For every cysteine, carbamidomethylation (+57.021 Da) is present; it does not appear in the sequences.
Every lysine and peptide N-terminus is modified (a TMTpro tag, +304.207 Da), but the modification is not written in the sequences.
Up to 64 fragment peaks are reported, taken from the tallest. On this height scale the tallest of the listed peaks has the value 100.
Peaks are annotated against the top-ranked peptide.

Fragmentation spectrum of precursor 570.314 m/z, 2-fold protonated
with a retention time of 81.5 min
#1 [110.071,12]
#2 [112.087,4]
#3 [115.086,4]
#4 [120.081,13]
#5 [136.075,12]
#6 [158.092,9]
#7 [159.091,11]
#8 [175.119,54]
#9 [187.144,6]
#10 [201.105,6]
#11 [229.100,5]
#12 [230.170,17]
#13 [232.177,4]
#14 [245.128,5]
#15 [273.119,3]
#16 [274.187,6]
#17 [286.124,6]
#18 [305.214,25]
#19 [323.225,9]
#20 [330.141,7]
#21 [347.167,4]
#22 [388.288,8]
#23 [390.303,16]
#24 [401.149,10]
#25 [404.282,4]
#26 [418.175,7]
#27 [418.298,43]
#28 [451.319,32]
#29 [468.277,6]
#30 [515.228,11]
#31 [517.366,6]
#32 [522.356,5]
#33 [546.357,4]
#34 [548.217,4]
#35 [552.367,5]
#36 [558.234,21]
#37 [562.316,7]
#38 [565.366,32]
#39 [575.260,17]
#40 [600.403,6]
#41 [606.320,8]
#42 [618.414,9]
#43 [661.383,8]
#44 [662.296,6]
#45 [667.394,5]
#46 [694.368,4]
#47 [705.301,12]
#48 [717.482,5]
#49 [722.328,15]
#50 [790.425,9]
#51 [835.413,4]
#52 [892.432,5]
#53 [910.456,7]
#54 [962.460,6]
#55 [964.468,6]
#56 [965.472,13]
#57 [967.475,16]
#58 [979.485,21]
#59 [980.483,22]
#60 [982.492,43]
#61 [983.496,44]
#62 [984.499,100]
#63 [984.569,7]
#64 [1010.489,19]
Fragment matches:
- 175.12: y1 +R
- 347.17: y3 +GD
- 575.26: y5 +PM
- 722.33: y6 +F
- 418.30: b1 +I
- 565.37: b2 +F
- 158.09: y1-NH3
- 273.12: y2-NH3
- 330.14: y3-NH3
- 558.23: y5-NH3
- 705.30: y6-NH3
- 390.30: a1
- 286.12: int. PMG
- 401.15: int. PMGD
- 112.09: immonium R-NH3
- 120.08: immonium F
- 305.21: intact tag
Proposed sequence: IFPMGDR
Estimated probability: 0.98
Elemental formula: C45[13C]7H83N11[15N]2O13S; Theoretical neutral mass: 1138.6130 Da; Intensity explained: 34%; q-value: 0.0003; Protein match: Proteasome subunit beta type-3 (Psmb3, Q9R1P1); Location: 42-48; Order not fixed by the main ion series: P3-M4, G5-D6

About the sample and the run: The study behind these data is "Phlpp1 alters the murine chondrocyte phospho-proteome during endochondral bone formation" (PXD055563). The material is from Mus musculus. Experimental condition: material: chondrocytes; extract: total protein (unenriched); fraction: 02. Peptides were produced with trypsin as the protease. The mass spectrometer was Orbitrap Fusion Lumos.